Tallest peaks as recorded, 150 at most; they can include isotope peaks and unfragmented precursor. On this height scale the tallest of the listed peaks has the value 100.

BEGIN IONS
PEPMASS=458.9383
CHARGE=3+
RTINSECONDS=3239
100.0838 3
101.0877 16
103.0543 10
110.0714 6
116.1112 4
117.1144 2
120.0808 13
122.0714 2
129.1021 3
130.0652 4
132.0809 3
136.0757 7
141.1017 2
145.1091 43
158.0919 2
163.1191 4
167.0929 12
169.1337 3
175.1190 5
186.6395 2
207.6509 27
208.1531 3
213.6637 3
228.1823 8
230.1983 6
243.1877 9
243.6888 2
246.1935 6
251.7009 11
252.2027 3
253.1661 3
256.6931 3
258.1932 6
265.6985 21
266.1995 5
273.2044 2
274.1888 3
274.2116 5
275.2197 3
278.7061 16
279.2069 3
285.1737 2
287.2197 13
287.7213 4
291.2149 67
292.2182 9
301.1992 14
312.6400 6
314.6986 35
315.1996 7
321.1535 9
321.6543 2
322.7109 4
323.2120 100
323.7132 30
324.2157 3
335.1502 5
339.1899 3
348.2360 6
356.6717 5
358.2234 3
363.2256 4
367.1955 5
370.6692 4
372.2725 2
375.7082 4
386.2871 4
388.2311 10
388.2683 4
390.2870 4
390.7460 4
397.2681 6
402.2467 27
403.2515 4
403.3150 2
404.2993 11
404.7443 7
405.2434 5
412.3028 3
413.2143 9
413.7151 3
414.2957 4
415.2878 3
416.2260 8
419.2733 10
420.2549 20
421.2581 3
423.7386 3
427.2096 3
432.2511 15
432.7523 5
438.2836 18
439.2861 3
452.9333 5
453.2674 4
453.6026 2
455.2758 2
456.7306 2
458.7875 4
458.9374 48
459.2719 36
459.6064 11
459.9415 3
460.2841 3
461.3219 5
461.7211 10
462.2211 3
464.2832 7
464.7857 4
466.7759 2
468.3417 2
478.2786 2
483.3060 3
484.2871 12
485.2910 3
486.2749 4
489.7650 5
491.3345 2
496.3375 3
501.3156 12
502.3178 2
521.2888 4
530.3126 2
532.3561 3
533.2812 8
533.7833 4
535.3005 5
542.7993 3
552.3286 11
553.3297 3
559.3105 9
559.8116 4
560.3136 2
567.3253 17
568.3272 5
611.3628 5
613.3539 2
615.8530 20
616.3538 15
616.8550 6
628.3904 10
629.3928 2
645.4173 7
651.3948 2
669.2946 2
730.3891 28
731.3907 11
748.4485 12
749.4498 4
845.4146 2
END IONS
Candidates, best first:
  [iTRAQ4plex]-IK[iTRAQ4plex]DYFEK[iTRAQ4plex] - 0.99
Modified residues: an iTRAQ 4-plex tag on the N-terminus, an iTRAQ 4-plex tag on K2 and an iTRAQ 4-plex tag on K7
Precursor error: +0.8 ppm
Backbone bonds with an ion: 6 of 6
Residues the ladder does not order: none
Identified fragments: tag reporter at 116.1112 | tag reporter at 117.1144 | imm F at 120.0808 | imm Y at 136.0757 | intact tag at 145.1091 | a1 at 230.1983 | b2-H2O²⁺ at 256.6931 | b1 at 258.1932 | b2²⁺ at 265.6985 | b2²⁺ isotope at 266.1995 | y1-H2O at 273.2044 | y1-NH3 at 274.1888 | y1 at 291.2149 | y1 isotope at 292.2182 | b3-NH3²⁺ at 314.6986 | b3-NH3²⁺ isotope at 315.1996 | b3²⁺ at 323.2120 | b3²⁺ isotope at 323.7132 | b3²⁺ 2nd isotope at 324.2157 | internal K[iTRAQ4plex]D at 388.2311 | y2-H2O at 402.2467 | y2-H2O isotope at 403.2515 | b4²⁺ at 404.7443 | b4²⁺ isotope at 405.2434 | y2 at 420.2549 | y2 isotope at 421.2581 | prec-H2O³⁺ at 452.9333 | prec-H2O³⁺ isotope at 453.2674 | prec-H2O³⁺ 2nd isotope at 453.6026 | prec³⁺ at 458.9374 | prec³⁺ isotope at 459.2719 | prec³⁺ 2nd isotope at 459.6064 | prec³⁺ 3rd isotope at 459.9415 | b5²⁺ at 478.2786 | b6²⁺ at 542.7993 | y6²⁺ at 559.3105 | y6²⁺ isotope at 559.8116 | y6²⁺ 2nd isotope at 560.3136 | y3 at 567.3253 | y3 isotope at 568.3272 | b3-NH3 at 628.3904 | b3-NH3 isotope at 629.3928 | b3 at 645.4173 | y4 at 730.3891 | y4 isotope at 731.3907 | y5 at 845.4146

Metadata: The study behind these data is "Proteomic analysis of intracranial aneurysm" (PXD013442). Organism: Homo sapiens. Recorded for this sample: material: brain vessel tissue; groups in itraq mix: control and three intracranial aneurysm subgroups (pooled). Proteins were cut into peptides with trypsin. Tandem mass spectra were obtained on LTQ Orbitrap by means of HCD fragmentation.